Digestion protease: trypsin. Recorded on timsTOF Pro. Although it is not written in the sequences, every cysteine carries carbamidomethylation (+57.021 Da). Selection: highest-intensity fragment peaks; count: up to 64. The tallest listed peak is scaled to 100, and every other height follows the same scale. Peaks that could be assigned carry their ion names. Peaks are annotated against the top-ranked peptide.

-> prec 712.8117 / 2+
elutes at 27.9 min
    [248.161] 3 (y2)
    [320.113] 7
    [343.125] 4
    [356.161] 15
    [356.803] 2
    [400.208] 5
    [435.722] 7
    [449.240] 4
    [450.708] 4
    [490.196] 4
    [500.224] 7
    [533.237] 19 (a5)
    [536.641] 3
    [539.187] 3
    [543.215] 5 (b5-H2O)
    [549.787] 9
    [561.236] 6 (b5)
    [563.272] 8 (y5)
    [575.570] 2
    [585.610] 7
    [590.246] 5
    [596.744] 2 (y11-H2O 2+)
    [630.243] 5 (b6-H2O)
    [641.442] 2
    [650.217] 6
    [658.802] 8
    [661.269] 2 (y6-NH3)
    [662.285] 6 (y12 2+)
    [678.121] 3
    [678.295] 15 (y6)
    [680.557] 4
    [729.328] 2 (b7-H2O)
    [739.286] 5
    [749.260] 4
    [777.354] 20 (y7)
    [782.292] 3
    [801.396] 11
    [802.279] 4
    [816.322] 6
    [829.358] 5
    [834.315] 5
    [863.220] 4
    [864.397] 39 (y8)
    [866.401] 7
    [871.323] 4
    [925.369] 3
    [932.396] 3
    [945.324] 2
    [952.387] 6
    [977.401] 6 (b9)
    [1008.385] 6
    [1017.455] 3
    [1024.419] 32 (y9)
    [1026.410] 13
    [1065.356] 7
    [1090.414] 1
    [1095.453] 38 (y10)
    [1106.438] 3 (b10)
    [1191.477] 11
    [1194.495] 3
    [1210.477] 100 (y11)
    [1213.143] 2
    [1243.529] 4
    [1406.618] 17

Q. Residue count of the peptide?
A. Residues: 13.

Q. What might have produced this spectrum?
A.
1. TLDACSVDDEATK [firm, 99%]

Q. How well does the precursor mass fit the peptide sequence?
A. The theoretical value, m/z 712.8141, yields a relative error of -3.4 ppm.

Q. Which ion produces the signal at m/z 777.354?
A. That peak, m/z 777.354, is y7: the last 7 residues (VDDEATK), charge 1+.

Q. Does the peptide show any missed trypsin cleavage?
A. No missed sites.